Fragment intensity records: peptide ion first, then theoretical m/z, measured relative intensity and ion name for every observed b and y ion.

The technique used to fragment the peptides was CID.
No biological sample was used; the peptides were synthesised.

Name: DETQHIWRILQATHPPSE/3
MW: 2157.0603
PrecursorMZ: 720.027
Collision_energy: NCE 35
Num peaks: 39
235.092 5 y2
245.077 5 b2
332.145 14 y3
346.124 3 b3
429.198 100 y4
455.706 3 b7++
474.183 1 b4
490.246 1 y9++
533.757 15 b8++
546.788 2 y10++
566.257 6 y5
590.299 30 b9++
611.242 17 b5
624.838 11 y11++
646.841 33 b10++
667.305 9 y6
710.870 27 b11++
724.326 5 b6
738.342 12 y7
746.389 19 b12++
774.420 33 y13++
796.913 20 b13++
842.950 56 y14++
865.442 45 b14++
866.400 28 y8
906.979 11 y15++
910.405 9 b7
913.968 4 b15++
957.503 14 y16++
962.495 2 b16++
979.484 8 y9
1006.011 3 b17++
1066.506 3 b8
1092.568 3 y10
1179.591 3 b9
1292.675 5 b10
1420.733 1 b11
1491.770 1 b12
1592.818 2 b13

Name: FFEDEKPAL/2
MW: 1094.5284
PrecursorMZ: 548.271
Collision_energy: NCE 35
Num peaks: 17
295.144 38 b2
300.192 9 y3
398.679 2 b6++
401.203 1 y7++
424.187 11 b3
428.287 11 y4
447.206 1 b7++
474.737 9 y8++
482.724 14 b8++
539.214 33 b4
557.329 10 y5
668.256 8 b5
672.356 33 y6
796.351 5 b6
801.399 100 y7
948.467 5 y8
964.441 6 b8

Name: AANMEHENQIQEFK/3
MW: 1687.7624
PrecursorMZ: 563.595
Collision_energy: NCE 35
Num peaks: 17
257.124 2 b3
294.181 3 y2
388.165 2 b4
423.224 2 y3
449.180 2 b8++
513.209 7 b9++
551.282 14 y4
586.788 3 y9++
633.780 3 b11++
651.310 12 y10++
664.366 9 y5
698.302 4 b12++
716.830 16 y11++
773.851 100 y12++
792.425 2 y6
809.370 9 y13++
1025.411 3 b9

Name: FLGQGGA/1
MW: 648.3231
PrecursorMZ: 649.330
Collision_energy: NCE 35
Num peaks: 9
204.098 2 y3
261.160 33 b2
318.181 14 b3
332.156 15 y4
389.178 92 y5
446.240 100 b4
502.262 17 y6
503.261 44 b5
560.283 41 b6

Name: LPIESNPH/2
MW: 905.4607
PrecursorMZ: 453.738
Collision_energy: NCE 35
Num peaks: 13
156.077 2 y1
211.144 11 b2
253.130 6 y2
324.228 3 b3
348.669 8 y6++
367.172 1 y3
397.196 100 y7++
540.303 1 b5
583.247 17 y5
654.346 3 b6
696.331 25 y6
751.398 1 b7
793.384 5 y7